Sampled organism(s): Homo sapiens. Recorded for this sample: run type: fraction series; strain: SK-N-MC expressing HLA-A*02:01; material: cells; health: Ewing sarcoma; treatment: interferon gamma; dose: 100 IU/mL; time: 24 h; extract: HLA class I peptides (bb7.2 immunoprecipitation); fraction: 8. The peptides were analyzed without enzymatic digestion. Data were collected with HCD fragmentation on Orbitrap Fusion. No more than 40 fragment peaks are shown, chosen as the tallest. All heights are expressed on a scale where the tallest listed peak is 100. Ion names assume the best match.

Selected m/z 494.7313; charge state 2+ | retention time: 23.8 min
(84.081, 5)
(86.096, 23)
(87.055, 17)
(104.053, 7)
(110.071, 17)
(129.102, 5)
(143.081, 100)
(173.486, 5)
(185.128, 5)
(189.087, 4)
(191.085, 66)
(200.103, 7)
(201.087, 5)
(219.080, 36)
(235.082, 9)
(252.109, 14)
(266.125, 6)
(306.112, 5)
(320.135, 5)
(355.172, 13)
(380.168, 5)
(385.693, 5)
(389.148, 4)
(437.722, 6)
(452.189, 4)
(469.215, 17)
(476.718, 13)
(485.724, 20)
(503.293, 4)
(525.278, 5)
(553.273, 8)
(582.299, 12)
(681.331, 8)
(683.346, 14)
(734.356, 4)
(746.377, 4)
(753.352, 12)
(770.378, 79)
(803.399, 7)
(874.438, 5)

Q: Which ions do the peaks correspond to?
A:
- y3+, 355.172
- y4+, 469.215
- y5+, 582.299
- y6+, 683.346
- y7+, 770.378
- y7++, 385.693
- b2+, 219.080
- b3+, 306.112
- y2-H2O+, 200.103
- y2-NH3+, 201.087
- y4-NH3+, 452.189
- y7-NH3+, 753.352
- b4-H2O+, 389.148
- a2+, 191.085
- p-H2O++, 485.724
- int ST, 189.087
- int NH, 252.109
- int HQ, 266.125
- int NHQ, 380.168
- imm. L/I, 86.096
- imm. N, 87.055
- imm. M, 104.053
- imm. H, 110.071

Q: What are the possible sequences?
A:
- SMSTINHQA (prob. 99%)

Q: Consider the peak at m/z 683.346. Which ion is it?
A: At m/z 683.346 the ion is y6+, which denotes the last 6 residues (TINHQA), charge 1+.

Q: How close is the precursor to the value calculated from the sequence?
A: Calculated m/z 494.7295 implies an error of +3.7 ppm.